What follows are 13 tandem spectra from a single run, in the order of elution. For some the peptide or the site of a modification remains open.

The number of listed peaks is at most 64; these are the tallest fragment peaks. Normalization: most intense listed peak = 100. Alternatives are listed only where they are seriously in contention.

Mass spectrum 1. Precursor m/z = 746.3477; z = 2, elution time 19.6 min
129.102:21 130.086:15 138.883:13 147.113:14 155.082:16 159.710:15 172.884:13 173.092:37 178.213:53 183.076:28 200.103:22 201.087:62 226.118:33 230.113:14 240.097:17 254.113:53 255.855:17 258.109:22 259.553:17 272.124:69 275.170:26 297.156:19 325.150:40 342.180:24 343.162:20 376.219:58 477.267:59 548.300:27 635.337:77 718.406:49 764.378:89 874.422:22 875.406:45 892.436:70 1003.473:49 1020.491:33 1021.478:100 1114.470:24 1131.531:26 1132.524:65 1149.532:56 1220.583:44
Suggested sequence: EAAAQQ(+0.98)QESATTQK
How sure: 50%
Next best: EAAAQ(+0.98)QQESATTQK, 50%
Measured neutral mass: 1490.681 Da
Peak identities, taking the likeliest candidate:
ion	m/z
y1	147.113
y2	275.170
y3	376.219
y4	477.267
y5	548.300
y6	635.337
y7	764.378
y8	892.436
y9	1021.478
y10	1149.532
y11	1220.583
b2	201.087
b3	272.124
b4	343.162
y1-H2O	129.102
y1-NH3	130.086
y8-H2O	874.422
y8-NH3	875.406
y9-H2O	1003.473
y10-H2O	1131.531
b2-H2O	183.076
b3-H2O	254.113
b4-H2O	325.150
a2	173.092
internal AQ	200.103
internal TQ	230.113
internal QQ(+0.98)	258.109
internal AAAQ	342.180

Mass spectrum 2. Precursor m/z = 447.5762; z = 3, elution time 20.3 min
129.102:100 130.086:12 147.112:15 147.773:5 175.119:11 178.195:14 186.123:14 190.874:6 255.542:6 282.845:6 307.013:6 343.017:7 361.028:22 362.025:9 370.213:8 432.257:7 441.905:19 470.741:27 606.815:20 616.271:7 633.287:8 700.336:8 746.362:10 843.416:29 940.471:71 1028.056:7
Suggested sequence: KSGKPPLQN(+0.98)NEK
How sure: 50%
Next best: KSGKPPLQNN(+0.98)EK, 35%; KSGKPPLQ(+0.98)NNEK, 15%
Measured neutral mass: 1339.707 Da
Peak identities, taking the likeliest candidate:
ion	m/z
y1	147.112
y5	633.287
y6	746.362
y7	843.416
y8	940.471
y8++	470.741
y11++	606.815
y1-H2O	129.102
y1-NH3	130.086
precursor-NH3+++	441.905
internal GK	186.123

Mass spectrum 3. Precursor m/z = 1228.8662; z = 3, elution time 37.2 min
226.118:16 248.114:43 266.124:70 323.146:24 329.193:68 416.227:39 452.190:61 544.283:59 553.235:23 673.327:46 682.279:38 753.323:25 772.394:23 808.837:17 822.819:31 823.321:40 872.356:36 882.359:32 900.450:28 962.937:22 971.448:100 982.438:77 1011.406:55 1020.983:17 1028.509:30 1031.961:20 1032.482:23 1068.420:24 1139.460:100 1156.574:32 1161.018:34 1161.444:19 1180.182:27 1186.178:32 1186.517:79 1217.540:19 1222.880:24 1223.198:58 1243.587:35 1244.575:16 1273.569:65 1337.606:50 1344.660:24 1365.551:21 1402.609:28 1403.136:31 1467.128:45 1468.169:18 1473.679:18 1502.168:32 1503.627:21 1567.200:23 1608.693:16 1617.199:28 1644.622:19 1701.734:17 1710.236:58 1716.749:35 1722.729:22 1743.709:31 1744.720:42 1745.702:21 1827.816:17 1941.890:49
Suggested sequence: GAHGETEAEEGAPEGAEVPQGGEETSGAQQVEGASPGR with a sodium ion in place of a proton (+21.982 Da); the site is not settled
How sure: 90%
Measured neutral mass: 3683.577 Da
Peak identities:
ion	m/z
y3	329.193
y4	416.227
y6	544.283
y7	673.327
y8	772.394
y9	900.450
y10	1028.509
y12	1156.574
y13	1243.587
y14	1344.660
y15	1473.679
y20	1941.890
y20++	971.448
y21++	1020.983
y26++	1273.569
y28++	1337.606
y31++	1502.168
y33++	1617.199
y35++	1710.236
y36+++	1186.178
b3	266.124
b4	323.146
b5	452.190
b6	553.235
b7	682.279
b8	753.323
b9	882.359
b10	1011.406
b11	1068.420
b12	1139.460
b14	1365.551
b17	1644.622
b17++	822.819
b18	1743.709
b18++	872.356
y19-NH3	1827.816
y20-NH3++	962.937
y33-NH3++	1608.693
y35-NH3++	1701.734
b3-H2O	248.114
precursor-H2O+++	1222.880
precursor-NH3+++	1223.198
internal PQ	226.118
b17++ isotope	823.321
y36+++ isotope	1186.517
b18 isotope	1744.720

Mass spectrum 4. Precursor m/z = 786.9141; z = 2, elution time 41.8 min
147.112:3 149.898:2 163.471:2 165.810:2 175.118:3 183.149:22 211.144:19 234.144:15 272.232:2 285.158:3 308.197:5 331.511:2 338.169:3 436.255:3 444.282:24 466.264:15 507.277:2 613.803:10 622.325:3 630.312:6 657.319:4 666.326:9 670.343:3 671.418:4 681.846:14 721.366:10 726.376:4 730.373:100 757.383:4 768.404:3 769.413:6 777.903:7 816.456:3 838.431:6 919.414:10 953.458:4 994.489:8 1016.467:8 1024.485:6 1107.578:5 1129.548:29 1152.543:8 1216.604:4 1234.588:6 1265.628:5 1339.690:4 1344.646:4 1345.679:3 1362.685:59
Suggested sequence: IPPLQADKEDPISK, carrying a sodium ion in place of a proton (+21.982 Da) at an undetermined site
How sure: 90%
Measured neutral mass: 1571.814 Da
Peak identities:
ion	m/z
y1	147.112
y2	234.144
y4	444.282
y7	816.456
y8	953.458
y9	1024.485
y10	1152.543
y11	1265.628
y12	1362.685
y12++	681.846
y13++	730.373
b2	211.144
b3	308.197
b7	757.383
b10	1129.548
b11++	613.803
b12	1339.690
b12++	670.343
y12-NH3	1345.679
y13-H2O++	721.366
a2	183.149
precursor-H2O++	777.903
internal PPLQ	436.255

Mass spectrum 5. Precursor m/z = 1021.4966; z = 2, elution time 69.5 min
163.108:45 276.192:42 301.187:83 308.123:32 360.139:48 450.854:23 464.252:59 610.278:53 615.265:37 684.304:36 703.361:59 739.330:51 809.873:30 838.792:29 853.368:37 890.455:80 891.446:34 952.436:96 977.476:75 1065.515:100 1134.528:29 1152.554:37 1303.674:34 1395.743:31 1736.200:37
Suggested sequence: unidentified
Measured neutral mass: 2040.979 Da

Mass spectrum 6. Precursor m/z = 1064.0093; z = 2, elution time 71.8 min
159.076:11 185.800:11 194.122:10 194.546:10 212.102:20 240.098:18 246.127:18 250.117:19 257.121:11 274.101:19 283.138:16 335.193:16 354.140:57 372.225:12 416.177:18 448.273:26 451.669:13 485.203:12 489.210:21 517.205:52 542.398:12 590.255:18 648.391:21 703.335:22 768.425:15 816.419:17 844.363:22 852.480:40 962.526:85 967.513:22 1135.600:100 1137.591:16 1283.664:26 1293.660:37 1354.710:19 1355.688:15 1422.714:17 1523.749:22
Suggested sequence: AASADSTTEGTPADGFTVLSTK
How sure: 90%
Backbone bonds with an ion: 10 of 21 | Measured neutral mass: 2126.004 Da
Peak identities:
ion	m/z
y3	335.193
y4	448.273
y6	648.391
y8	852.480
y9	967.513
y11	1135.600
y13	1293.660
y14	1422.714
y15	1523.749
b5	416.177
y14-NH3++	703.335
b3-H2O	212.102
b4-H2O	283.138
b6-H2O	485.203
internal AS	159.076
internal SAD	274.101

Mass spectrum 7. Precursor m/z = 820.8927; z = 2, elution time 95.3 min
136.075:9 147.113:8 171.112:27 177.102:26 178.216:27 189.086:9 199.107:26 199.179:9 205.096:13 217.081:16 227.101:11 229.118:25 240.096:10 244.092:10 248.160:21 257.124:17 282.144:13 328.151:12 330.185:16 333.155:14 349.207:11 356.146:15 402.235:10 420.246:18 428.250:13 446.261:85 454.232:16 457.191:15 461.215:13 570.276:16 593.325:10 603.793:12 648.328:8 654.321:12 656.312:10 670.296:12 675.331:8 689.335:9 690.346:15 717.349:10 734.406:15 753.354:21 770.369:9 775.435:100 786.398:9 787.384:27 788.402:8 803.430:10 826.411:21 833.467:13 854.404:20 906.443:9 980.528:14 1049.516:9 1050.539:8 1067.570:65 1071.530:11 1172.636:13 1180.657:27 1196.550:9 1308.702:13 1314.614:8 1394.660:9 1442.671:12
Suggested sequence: TPEELFHPLGADSQ(+0.98)V
How sure: 98%
Backbone bonds with an ion: 9 of 14 | Measured neutral mass: 1639.771 Da
Peak identities:
ion	m/z
y8	787.384
y13	1442.671
y14++	770.369
b2	199.107
b3	328.151
b4	457.191
b5	570.276
b6	717.349
b7	854.404
b12++	654.321
b13	1394.660
y2-H2O	229.118
y9-H2O	906.443
b14-H2O++	753.354
a2	171.112
a7	826.411
internal GAD	244.092
internal PEE	356.146
internal PLGAD	454.232

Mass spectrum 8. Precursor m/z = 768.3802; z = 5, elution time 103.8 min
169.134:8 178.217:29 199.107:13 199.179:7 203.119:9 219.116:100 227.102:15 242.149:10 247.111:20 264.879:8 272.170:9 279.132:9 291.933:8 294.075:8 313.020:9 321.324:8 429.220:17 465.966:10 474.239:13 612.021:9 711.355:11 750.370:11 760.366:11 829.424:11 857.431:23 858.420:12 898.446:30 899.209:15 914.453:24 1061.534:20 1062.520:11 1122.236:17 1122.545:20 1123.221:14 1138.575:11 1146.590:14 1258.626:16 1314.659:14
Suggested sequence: M(+15.99)VPEEEQELRAQLEQLTTKDHGPVFGPC(+57.02)SQLPR at M+2
How sure: 90%
Backbone bonds with an ion: 8 of 32 | Measured neutral mass: 3836.865 Da (M+2 peak)
Peak identities:
ion	m/z
y2	272.170
y6	760.366
y7	857.431
y7++	429.220
y8	914.453
y9	1061.534
y12	1314.659
y16++	898.446
b2	247.111
b18-H2O++	1062.520
a2	219.116
internal PE-CO	199.107
internal PE	227.102
internal QL	242.149

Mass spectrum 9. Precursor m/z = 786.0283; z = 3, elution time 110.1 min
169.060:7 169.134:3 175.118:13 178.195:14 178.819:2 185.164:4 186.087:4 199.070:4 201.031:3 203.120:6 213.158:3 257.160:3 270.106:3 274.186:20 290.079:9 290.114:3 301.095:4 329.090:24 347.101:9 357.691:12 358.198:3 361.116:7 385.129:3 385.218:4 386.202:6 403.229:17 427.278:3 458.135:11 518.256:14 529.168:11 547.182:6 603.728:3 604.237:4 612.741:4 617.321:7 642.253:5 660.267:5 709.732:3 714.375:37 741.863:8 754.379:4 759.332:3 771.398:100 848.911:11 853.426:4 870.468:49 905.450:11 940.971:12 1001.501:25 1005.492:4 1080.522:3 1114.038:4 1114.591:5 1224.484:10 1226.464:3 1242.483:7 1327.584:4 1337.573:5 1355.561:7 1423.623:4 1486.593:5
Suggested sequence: EGC(+57.02)EAIVDTGTSLMVGPVDEVR plus a sodium ion in place of a proton (+21.982 Da), site not determined
How sure: 90%
Measured neutral mass: 2355.063 Da
Peak identities:
ion	m/z
y1	175.118
y2	274.186
y3	403.229
y4	518.256
y5	617.321
y6	714.375
y6++	357.691
y7	771.398
y7++	386.202
y8	870.468
y9	1001.501
y10	1114.591
y16++	848.911
y17++	905.450
y18++	940.971
y19++	1005.492
b3	347.101
b5	547.182
b6	660.267
b7	759.332
b12	1242.483
b13	1355.561
y2-NH3	257.160
y3-H2O	385.218
b2-H2O	169.060
b3-H2O	329.090
b4-H2O	458.135
b5-H2O	529.168
b6-H2O	642.253
b12-H2O	1224.484
b13-H2O	1337.573
a13	1327.584
internal IV-CO	185.164
internal IV	213.158
internal C(+57.02)E	290.079
internal C(+57.02)EA	361.116

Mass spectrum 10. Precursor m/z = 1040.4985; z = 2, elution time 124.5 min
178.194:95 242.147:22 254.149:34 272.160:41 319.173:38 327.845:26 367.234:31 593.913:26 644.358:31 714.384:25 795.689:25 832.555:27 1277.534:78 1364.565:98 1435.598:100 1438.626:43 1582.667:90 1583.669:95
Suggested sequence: GLTLLFASGD(-18.01)SGAGC(+57.02)WSVSGR
How sure: 20%
Next best: GLTLLFASGDS(-18.01)GAGC(+57.02)WSVSGR, 10%; GLTLLFASGDSGAGC(+57.02)WS(-18.01)VSGR, 10%; something else, 60%
Measured neutral mass: 2078.982 Da
Peak identities, taking the likeliest candidate:
ion	m/z
y3	319.173
y13	1277.534
y14	1364.565
y15	1435.598
y16	1582.667
b3	272.160
b3-H2O	254.149
b4-H2O	367.234
y16 isotope	1583.669

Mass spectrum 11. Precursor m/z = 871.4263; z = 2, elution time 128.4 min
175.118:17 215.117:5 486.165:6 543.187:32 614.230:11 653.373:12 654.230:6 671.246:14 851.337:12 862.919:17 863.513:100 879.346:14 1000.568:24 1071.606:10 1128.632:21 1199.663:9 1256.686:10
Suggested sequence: C(+57.02)EVN(-17.03)GAGAHPLFAFLR
How sure: 70%
Next best: something else, 30%
Measured neutral mass: 1740.838 Da
Peak identities:
ion	m/z
y1	175.118
y5	653.373
y7	863.513
y8	1000.568
y9	1071.606
y10	1128.632
y11	1199.663
y12	1256.686
b4	486.165
b5	543.187
b6	614.230
b7	671.246
b9	879.346
precursor-NH3++	862.919

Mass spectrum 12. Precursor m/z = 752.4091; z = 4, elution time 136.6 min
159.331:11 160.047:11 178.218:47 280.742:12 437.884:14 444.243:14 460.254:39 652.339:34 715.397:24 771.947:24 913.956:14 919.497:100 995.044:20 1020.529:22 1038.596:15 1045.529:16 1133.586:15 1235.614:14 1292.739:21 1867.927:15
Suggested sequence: LLSHC(+57.02)LLVTLAAHLPAEFTPAVHASLD(-18.01)K
How sure: 25%
Next best: LLSHC(+57.02)LLVTLAAHLPAEFTPAVHAS(-18.01)LDK, 10%; something else, 65%
Measured neutral mass: 3005.607 Da
Peak identities, taking the likeliest candidate:
ion	m/z
y4	444.243
y6	652.339
y9	919.497
y9++	460.254
y10	1020.529
b12	1292.739
b13++	715.397
b14++	771.947

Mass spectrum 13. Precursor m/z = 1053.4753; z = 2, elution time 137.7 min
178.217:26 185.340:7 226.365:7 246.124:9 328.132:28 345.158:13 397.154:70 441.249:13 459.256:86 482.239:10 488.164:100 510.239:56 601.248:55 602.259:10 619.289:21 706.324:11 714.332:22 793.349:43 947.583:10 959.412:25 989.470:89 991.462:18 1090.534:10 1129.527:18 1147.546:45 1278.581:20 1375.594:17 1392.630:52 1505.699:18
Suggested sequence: C(+39.99)ALC(+57.02)LINMGTPVSSC(+57.02)PGGTK
How sure: 70%
Next best: something else, 30%
Measured neutral mass: 2104.936 Da
Peak identities:
ion	m/z
y5	459.256
y6	619.289
y7	706.324
y8	793.349
y10	989.470
y11	1090.534
y12	1147.546
y13	1278.581
y14	1392.630
y15	1505.699
b3	328.132
b4	488.164
b5	601.248
b6	714.332
b8	959.412
y5-H2O	441.249
y6-NH3	602.259
y12-H2O	1129.527
y14-NH3	1375.594
internal ALC(+57.02)	345.158

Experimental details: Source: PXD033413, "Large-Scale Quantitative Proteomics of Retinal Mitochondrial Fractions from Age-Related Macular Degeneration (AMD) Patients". Sample source (organism): Homo sapiens. Sample details: material: retinal pigment epithelium, organelle-enriched fraction; clinical group: no AMD (Minnesota Grading System stage 1). The peptides come from proteins digested with trypsin. Instrument = Orbitrap Fusion Lumos.